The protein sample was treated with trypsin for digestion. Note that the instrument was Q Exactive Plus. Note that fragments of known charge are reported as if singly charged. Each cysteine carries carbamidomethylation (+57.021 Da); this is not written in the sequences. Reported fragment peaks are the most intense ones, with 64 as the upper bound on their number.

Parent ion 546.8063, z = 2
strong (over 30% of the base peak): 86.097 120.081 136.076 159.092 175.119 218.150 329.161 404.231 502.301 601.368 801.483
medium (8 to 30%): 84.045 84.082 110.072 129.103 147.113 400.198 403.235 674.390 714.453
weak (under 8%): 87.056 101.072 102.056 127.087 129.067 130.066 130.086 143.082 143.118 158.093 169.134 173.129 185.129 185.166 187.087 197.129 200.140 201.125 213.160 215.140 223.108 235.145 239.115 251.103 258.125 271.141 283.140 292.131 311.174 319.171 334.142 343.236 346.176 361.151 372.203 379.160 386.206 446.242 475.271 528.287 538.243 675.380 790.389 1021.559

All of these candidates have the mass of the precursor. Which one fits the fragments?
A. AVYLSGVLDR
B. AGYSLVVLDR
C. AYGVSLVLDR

Option: B; peptide: AGYSLVVLDR.

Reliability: confident
Assignments: 136.076 [Y immonium] | 86.097 [L/I immonium] | 601.368 [y5] | 801.483 [y7] | 502.301 [y4] | 175.119 [y1] | 714.453 [y6] | 403.235 [y3] | 251.103 [internal-YS] | 101.072 [a2] | 201.125 [internal-SL] | 292.131 [b3] | 129.067 [b2] | 173.129 [internal-SL-CO] | 185.166 [internal-LV-CO] | 386.206 [y3-NH3] | 379.160 [b4] | 361.151 [b4-H2O] | 1021.559 [y9] | 213.160 [internal-LV] | 223.108 [internal-YS-CO] | 158.093 [y1-NH3]